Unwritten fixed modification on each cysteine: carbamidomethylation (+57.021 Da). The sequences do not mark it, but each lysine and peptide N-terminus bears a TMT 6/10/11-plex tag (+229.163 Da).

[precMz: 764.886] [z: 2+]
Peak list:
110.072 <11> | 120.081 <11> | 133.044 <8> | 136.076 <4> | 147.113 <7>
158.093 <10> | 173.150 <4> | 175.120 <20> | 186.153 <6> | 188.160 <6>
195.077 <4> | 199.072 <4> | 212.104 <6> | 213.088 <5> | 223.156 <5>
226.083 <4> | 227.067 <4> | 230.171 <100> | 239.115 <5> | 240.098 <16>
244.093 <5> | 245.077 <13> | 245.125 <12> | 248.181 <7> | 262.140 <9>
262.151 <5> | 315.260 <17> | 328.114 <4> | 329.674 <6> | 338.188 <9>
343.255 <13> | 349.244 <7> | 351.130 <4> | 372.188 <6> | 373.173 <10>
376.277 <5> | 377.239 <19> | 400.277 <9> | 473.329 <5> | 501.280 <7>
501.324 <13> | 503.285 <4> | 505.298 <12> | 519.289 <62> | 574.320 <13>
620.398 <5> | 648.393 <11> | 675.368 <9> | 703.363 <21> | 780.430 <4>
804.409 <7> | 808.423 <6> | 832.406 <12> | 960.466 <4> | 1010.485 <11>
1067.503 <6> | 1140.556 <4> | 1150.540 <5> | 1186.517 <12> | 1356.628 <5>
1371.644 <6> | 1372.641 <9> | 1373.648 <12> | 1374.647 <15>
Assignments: y_1 = 175.12; y_2 = 262.15; y_5 = 519.29; y_11 = 1186.52; b_1 = 343.26; b_2 = 400.28; b_3 = 501.32; b_4 = 648.39; b_5 = 808.42; b_7 = 1010.49; b_8 = 1067.50; y_1-NH3 = 158.09; y_2-NH3 = 245.13; y_5-H2O = 501.28; b_9-H2O = 1150.54; a_1 = 315.26; a_3 = 473.33; a_4 = 620.40; a_5 = 780.43; int. N(+0.98)GTV = 373.17; imm. F = 120.08; imm. C(cam) = 133.04; tag ion = 230.17
Peptide matches:
* IGTFCSN(+0.98)GTVSR, 99%
Elemental formula: C61[13C]4H106N17[15N]O22S | Calculated mass: 1527.7554 Da | Backbone bonds with an ion: 9 of 11 | Protein's organism: Mus musculus | Stretches of unproven order: S6-N7, T9-V10

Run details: The biological material was derived from Mus musculus. Sample details: strain: C57BL/6J; material: pancreatic islets.